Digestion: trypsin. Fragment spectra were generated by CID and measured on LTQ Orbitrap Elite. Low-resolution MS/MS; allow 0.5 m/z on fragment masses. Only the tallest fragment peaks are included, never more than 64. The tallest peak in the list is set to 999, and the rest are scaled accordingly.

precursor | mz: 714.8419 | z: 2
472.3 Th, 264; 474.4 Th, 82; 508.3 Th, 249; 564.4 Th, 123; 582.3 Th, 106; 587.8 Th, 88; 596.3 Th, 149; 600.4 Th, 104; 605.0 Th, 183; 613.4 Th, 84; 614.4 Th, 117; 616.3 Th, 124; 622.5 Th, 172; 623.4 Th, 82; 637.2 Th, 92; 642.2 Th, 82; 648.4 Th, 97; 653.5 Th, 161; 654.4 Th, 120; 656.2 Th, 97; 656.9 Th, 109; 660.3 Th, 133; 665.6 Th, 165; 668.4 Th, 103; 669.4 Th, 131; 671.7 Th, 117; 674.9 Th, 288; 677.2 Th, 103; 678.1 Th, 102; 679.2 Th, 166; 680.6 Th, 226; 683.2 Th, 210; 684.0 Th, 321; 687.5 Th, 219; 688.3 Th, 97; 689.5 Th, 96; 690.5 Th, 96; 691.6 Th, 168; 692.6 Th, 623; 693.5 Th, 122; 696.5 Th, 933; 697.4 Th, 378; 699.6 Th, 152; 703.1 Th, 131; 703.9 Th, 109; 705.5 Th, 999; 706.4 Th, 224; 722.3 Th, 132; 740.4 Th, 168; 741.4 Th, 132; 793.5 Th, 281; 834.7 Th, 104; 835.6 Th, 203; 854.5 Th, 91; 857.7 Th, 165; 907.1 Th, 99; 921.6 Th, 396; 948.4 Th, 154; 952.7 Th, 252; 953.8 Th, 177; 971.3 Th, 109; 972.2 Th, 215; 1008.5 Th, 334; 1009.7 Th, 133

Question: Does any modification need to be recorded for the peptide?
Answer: Modifications to report: none.

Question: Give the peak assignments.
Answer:
793.5: y7
921.6: y8 +Q
1008.5: y9 +S
508.3: y4 or b5
1009.7: y9 M+1

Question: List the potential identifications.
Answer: GYSLSQADVDAFR, 99%

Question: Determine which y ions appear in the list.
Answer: y7, y8 and y9.

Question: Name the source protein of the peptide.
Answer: Cysteine--tRNA ligase, cytoplasmic (CARS1, A0A8C0PGU1), residues 40 to 52.

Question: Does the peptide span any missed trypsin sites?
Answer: Zero.